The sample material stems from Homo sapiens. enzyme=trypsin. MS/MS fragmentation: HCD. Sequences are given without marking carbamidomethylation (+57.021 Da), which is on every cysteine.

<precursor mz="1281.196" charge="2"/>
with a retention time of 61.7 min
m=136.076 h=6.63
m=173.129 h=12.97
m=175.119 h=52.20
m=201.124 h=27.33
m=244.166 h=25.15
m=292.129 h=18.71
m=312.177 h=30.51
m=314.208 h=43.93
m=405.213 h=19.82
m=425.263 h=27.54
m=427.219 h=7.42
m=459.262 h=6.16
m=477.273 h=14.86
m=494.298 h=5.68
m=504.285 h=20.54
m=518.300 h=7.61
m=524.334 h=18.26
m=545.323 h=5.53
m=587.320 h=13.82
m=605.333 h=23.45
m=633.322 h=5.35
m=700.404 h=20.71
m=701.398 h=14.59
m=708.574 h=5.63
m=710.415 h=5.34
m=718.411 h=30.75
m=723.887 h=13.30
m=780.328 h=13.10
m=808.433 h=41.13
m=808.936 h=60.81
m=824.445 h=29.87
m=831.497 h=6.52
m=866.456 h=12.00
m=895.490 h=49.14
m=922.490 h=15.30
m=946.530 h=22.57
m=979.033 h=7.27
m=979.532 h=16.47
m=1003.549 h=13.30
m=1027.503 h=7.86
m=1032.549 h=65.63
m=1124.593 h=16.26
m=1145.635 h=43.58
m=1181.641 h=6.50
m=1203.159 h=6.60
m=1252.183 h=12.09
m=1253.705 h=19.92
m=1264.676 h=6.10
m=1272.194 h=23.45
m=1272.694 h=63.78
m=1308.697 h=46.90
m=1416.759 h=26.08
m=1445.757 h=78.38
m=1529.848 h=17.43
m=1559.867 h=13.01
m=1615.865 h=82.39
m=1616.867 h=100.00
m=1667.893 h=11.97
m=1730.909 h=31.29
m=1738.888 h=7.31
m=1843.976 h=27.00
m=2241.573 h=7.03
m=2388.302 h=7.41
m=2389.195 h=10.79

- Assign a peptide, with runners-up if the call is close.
  SLLYQILDGIHYLHANWVLHR
How sure: 0.99

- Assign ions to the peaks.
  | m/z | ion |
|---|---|
| 175.119 | y1 |
| 312.177 | y2 |
| 425.263 | y3 |
| 524.334 | y4 |
| 710.415 | y5 |
| 824.445 | y6 |
| 895.490 | y7 |
| 1032.549 | y8 |
| 1145.635 | y9 |
| 1308.697 | y10 |
| 1445.757 | y11 |
| 1615.865 | y13 |
| 808.433 | y13(2+) |
| 1730.909 | y14 |
| 1843.976 | y15 |
| 922.490 | y15(2+) |
| 979.033 | y16(2+) |
| 1124.593 | y18(2+) |
| 201.124 | b2 |
| 314.208 | b3 |
| 477.273 | b4 |
| 605.333 | b5 |
| 718.411 | b6 |
| 831.497 | b7 |
| 946.530 | b8 |
| 1003.549 | b9 |
| 1253.705 | b11 |
| 1416.759 | b12 |
| 1529.848 | b13 |
| 459.262 | b4-H2O |
| 587.320 | b5-H2O |
| 700.404 | b6-H2O |
| 701.398 | b6-NH3 |
| 173.129 | a2 |
| 1272.194 | parent-H2O(2+) |
| 1272.694 | parent-NH3(2+) |
| 292.129 | int. YQ |
| 405.213 | int. LYQ |
| 518.300 | int. LLYQ |
| 136.076 | Imm-Y |
| 808.936 | y13(2+)+i |
| 979.532 | y16(2+)+i |
| 1616.867 | y13+i |